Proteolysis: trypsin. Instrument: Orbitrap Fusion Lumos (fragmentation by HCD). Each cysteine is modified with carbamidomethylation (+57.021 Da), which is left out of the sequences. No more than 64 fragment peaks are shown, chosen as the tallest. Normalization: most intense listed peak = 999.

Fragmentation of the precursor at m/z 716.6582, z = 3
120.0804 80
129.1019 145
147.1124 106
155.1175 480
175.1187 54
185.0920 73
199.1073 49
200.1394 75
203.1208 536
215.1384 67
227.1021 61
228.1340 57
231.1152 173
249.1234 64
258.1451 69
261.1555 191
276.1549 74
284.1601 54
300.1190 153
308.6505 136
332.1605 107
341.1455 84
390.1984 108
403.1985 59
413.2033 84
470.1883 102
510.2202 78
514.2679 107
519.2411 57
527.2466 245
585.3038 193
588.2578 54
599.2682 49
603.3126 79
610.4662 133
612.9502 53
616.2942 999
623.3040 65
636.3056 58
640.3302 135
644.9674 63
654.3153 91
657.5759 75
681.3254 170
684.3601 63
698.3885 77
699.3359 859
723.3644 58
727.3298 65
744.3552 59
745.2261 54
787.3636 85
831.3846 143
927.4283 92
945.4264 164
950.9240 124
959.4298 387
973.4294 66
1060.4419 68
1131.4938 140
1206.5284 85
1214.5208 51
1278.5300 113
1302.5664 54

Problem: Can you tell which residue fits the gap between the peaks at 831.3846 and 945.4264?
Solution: The residue matching the gap of 114.0418 is asparagine (N), residue mass 114.0429.

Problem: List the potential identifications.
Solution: {"VMPSDLNLM(ox)ADNSQPENEK": "99%"}

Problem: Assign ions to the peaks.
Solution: 129.1019 -> y1-H2O | 147.1124 -> y1 | 185.0920 -> internal-PS | 199.1073 -> internal-PE-CO | 200.1394 -> internal-LN-CO | 203.1208 -> a2 | 227.1021 -> internal-PE | 228.1340 -> internal-LN | 231.1152 -> b2 | 258.1451 -> y2-H2O | 276.1549 -> y2 | 300.1190 -> internal-PSD | 308.6505 -> y5(2+) | 341.1455 -> internal-PEN | 390.1984 -> y3 | 413.2033 -> internal-PSDL | 470.1883 -> internal-PENE | 519.2411 -> y4 | 527.2466 -> internal-PSDLN | 599.2682 -> y5-NH3 | 616.2942 -> y5 | 640.3302 -> internal-PSDLNL | 727.3298 -> y6-NH3 | 744.3552 -> y6 | 831.3846 -> y7 | 927.4283 -> y17-CH4SO(2+) | 945.4264 -> y8 | 950.9240 -> y17-NH3(2+) | 959.4298 -> y17(2+) | 1131.4938 -> y10 | 1214.5208 -> y11-CH4SO | 1278.5300 -> y11

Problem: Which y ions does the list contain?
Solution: y1, y2, y3, y4, y5, y6, y7, y8, y10, y11 and y17.

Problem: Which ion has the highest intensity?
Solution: m/z 616.2942 represents y5, namely the last 5 residues (PENEK), charge 1+.

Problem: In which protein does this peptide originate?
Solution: Forkhead box protein K2 (FOXK2, Q01167), residues 227 to 245.